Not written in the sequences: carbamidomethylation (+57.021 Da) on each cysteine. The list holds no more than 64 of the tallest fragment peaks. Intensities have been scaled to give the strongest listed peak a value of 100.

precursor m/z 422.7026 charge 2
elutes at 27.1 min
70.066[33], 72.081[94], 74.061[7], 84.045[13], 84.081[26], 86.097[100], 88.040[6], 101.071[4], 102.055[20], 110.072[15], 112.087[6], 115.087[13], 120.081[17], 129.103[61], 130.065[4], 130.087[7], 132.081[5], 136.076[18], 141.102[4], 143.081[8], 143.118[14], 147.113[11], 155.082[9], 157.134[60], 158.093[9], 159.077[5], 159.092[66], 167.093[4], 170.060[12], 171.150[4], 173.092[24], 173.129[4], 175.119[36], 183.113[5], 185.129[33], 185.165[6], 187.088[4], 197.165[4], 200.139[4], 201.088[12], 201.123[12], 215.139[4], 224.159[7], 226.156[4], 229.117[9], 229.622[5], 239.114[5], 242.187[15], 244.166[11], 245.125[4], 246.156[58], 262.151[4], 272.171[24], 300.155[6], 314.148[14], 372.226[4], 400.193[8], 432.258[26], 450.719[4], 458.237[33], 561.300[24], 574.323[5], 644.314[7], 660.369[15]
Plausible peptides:
1. AEWPDAR (prob. 90%)
Mods: none | Explained intensity: 31% | Protein: Imidazolonepropionase (hutI, A0ABY6I9S6) | Species: Streptomyces peucetius | Neutral mass: 843.391 Da
Peak assignments:
70.066[33] imm P, 72.081[94] unassigned, 74.061[7] unassigned, 84.045[13] imm E-18, 84.081[26] unassigned, 86.097[100] unassigned, 88.040[6] imm D, 101.071[4] unassigned, 102.055[20] imm E, 110.072[15] unassigned, 112.087[6] imm R-17, 115.087[13] unassigned, 120.081[17] unassigned, 129.103[61] unassigned, 130.065[4] unassigned, 130.087[7] unassigned, 132.081[5] unassigned, 136.076[18] unassigned, 141.102[4] unassigned, 143.081[8] unassigned, 143.118[14] unassigned, 147.113[11] unassigned, 155.082[9] unassigned, 157.134[60] unassigned, 158.093[9] y1-17, 159.077[5] unassigned, 159.092[66] imm W, 167.093[4] unassigned, 170.060[12] unassigned, 171.150[4] unassigned, 173.092[24] a2, 173.129[4] unassigned, 175.119[36] y1, 183.113[5] unassigned, 185.129[33] unassigned, 185.165[6] unassigned, 187.088[4] unassigned, 197.165[4] unassigned, 200.139[4] unassigned, 201.088[12] b2, 201.123[12] unassigned, 215.139[4] unassigned, 224.159[7] unassigned, 226.156[4] unassigned, 229.117[9] unassigned, 229.622[5] y4^2, 239.114[5] unassigned, 242.187[15] unassigned, 244.166[11] unassigned, 245.125[4] unassigned, 246.156[58] y2, 262.151[4] unassigned, 272.171[24] unassigned, 300.155[6] unassigned, 314.148[14] y5-17^2, 372.226[4] unassigned, 400.193[8] unassigned, 432.258[26] unassigned, 450.719[4] unassigned, 458.237[33] y4, 561.300[24] unassigned, 574.323[5] unassigned, 644.314[7] y5, 660.369[15] unassigned

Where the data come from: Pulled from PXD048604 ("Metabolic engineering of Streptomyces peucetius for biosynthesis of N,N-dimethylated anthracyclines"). Taxon: Streptomyces peucetius subsp. caesius. The protease here was trypsin. Instrument used: Q Exactive HF. Fragmentation used: HCD.